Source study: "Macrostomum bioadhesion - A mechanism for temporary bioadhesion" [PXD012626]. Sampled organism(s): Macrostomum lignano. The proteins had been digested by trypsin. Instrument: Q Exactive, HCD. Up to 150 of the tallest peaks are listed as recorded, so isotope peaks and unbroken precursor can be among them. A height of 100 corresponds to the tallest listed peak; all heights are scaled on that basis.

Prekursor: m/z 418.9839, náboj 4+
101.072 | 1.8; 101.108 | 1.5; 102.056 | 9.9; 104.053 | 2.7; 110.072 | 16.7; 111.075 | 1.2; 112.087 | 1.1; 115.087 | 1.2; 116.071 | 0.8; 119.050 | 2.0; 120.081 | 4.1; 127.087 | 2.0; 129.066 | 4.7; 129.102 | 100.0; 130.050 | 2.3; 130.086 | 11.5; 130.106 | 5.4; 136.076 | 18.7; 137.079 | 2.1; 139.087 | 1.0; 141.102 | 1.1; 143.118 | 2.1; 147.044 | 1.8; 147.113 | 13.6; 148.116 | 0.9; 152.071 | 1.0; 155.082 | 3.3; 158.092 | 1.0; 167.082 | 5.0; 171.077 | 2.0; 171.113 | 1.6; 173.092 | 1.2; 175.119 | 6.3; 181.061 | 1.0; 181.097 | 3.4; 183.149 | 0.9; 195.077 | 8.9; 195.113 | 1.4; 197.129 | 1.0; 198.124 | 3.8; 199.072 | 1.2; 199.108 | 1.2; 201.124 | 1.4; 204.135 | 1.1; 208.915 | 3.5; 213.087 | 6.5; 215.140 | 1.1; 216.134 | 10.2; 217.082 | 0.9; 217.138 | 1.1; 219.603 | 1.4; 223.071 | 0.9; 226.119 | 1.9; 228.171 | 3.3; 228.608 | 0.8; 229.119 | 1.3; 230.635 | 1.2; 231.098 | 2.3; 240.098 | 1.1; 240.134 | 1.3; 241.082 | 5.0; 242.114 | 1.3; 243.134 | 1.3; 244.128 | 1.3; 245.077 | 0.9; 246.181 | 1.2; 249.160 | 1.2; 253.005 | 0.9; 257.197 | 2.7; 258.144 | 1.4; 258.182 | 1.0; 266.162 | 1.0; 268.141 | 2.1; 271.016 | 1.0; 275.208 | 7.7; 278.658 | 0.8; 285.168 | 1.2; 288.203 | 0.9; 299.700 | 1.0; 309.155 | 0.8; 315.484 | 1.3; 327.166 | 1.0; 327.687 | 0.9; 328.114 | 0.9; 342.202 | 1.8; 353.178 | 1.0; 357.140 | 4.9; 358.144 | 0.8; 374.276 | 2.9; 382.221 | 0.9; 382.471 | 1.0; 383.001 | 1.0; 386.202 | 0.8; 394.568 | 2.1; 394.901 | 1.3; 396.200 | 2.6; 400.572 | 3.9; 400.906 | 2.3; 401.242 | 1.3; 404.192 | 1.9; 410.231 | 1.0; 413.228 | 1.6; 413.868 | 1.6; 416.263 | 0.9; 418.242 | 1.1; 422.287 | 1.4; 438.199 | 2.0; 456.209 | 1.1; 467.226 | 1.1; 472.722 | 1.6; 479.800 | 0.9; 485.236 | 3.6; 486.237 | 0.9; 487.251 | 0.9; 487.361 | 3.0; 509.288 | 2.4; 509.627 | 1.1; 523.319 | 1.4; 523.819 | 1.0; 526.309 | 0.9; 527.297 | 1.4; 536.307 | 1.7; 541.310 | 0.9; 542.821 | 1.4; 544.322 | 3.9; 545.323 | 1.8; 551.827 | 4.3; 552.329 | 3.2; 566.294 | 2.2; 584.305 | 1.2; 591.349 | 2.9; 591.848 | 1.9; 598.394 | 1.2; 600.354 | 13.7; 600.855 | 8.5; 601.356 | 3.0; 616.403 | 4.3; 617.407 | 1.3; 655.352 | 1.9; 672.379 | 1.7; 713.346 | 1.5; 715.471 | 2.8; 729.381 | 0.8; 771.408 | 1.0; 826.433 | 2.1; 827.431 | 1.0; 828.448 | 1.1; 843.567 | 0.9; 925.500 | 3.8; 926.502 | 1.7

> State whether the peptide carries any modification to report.
The answer is no.

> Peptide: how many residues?
Number of residues: 15.

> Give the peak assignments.
immonium K	101.11
a1	102.06
y1-H2O	129.10
y1-NH3	130.09
y1-H2O 13C	130.11
y1	147.11
y1 13C	148.12
b4-H2O++	228.61
a2	231.10
b2-H2O	241.08
int PGS	242.11
y2-H2O	257.20
y2-NH3	258.18
y2	275.21
y5-H2O++	299.70
b3-H2O	328.11
int VEL	342.20
b10+++	353.18
int PGSD	357.14
int PGSD 13C	358.14
y3	374.28
y11+++	400.57
y11+++ 13C	400.91
y11+++ 13C2	401.24
y7++	422.29
b4-H2O	456.21
y8++	479.80
int PGSDK	485.24
int PGSDK 13C	486.24
y4	487.36
y9++	523.32
y9++ 13C	523.82
y10-H2O++	542.82
y10++	551.83
y10++ 13C	552.33
int PGSDKV	584.31
y11-H2O++	591.35
y11-H2O++ 13C	591.85
y5-H2O	598.39
y11++	600.35
y11++ 13C	600.86
y11++ 13C2	601.36
y5	616.40
y5 13C	617.41
y6	715.47
y7	843.57

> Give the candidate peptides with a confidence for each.
EESKPGSDKVELVKK
Confidence: very high, 99%